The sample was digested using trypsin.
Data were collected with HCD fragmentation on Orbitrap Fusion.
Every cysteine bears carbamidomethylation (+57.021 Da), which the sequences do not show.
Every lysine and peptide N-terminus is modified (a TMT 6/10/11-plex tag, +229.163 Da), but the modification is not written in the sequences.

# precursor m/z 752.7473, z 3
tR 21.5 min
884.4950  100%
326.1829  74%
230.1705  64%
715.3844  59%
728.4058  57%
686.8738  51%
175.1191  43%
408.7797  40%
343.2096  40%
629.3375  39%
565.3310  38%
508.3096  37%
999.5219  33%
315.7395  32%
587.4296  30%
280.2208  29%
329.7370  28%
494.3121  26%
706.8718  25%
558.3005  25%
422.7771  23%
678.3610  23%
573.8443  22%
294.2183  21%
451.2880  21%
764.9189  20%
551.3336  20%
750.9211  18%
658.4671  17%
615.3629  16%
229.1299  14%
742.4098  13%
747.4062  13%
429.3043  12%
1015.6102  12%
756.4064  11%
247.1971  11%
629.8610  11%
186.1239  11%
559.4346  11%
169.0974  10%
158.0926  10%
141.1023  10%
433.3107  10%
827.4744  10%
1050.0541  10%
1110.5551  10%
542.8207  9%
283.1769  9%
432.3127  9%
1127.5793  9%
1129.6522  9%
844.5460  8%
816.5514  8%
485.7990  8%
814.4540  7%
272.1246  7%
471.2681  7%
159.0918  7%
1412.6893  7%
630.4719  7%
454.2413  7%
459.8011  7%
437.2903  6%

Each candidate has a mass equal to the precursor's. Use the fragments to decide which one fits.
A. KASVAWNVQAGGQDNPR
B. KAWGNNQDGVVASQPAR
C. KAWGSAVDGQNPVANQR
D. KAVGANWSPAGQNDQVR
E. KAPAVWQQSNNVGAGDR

B; KAWGNNQDGVVASQPAR.

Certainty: 0.99
Peak labels: y9 at 884.4950 | y3-NH3 at 326.1829 | whole tag at 230.1705 | b9²⁺ at 715.3844 | y7 at 728.4058 | b8²⁺ at 686.8738 | y1 at 175.1191 | y3 at 343.2096 | y6 at 629.3375 | b6²⁺ at 565.3310 | b5²⁺ at 508.3096 | y10 at 999.5219 | b1 at 587.4296 | b2²⁺ at 329.7370 | b9-NH3²⁺ at 706.8718 | y5 at 558.3005 | b3²⁺ at 422.7771 | b8-NH3²⁺ at 678.3610 | b1²⁺ at 294.2183 | b4²⁺ at 451.2880 | b10²⁺ at 764.9189 | b2 at 658.4671 | y2-NH3 at 229.1299 | b5 at 1015.6102 | b10-NH3²⁺ at 756.4064 | a1 at 559.4346 | internal PA at 169.0974 | y1-NH3 at 158.0926 | internal PA-CO at 141.1023 | y8 at 827.4744 | y11-NH3 at 1110.5551 | y11 at 1127.5793 | b6 at 1129.6522 | b3 at 844.5460 | a3 at 816.5514 | b11²⁺ at 814.4540 | internal DGV at 272.1246 | y4 at 471.2681 | imm(W) at 159.0918 | y14 at 1412.6893 | a2 at 630.4719 | y4-NH3 at 454.2413